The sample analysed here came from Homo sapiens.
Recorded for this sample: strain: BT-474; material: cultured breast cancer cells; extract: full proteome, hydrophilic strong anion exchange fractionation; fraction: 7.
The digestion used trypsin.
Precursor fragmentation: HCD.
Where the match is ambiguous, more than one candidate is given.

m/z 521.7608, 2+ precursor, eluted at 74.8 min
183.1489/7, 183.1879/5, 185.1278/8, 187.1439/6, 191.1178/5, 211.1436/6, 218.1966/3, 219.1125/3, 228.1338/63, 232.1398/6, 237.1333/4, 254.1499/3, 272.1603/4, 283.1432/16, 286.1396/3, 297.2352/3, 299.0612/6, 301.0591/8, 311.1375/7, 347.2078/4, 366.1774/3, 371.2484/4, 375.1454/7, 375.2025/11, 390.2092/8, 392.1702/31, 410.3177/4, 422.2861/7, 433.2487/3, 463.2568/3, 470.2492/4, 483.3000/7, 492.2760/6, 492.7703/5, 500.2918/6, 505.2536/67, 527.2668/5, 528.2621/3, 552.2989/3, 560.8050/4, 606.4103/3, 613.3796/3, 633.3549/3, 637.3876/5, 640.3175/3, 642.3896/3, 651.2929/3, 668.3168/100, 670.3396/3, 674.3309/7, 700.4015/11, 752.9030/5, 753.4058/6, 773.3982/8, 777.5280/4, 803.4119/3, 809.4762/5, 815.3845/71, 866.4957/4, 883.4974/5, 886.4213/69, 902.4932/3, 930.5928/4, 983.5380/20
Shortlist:
1) [Carbamyl]-LAFYLC[Carbamidomethyl]GR (0.99)
Mods: carbamylation on the N-terminus and carbamidomethylation on C6
Calculated mass: 1041.5066 Da
Backbone bonds with an ion: 6 of 7
Observed mass: 1041.507 Da
Interpreted peaks: internal AF-CO = 191.1178 | internal AF = 219.1125 | b2 = 228.1338 | y2 = 232.1398 | internal FY-CO = 283.1432 | internal FY = 311.1375 | a3 = 347.2078 | y3-NH3 = 375.1454 | b3 = 375.2025 | y3 = 392.1702 | y4 = 505.2536 | y5-NH3 = 651.2929 | y5 = 668.3168 | y6 = 815.3845 | y7 = 886.4213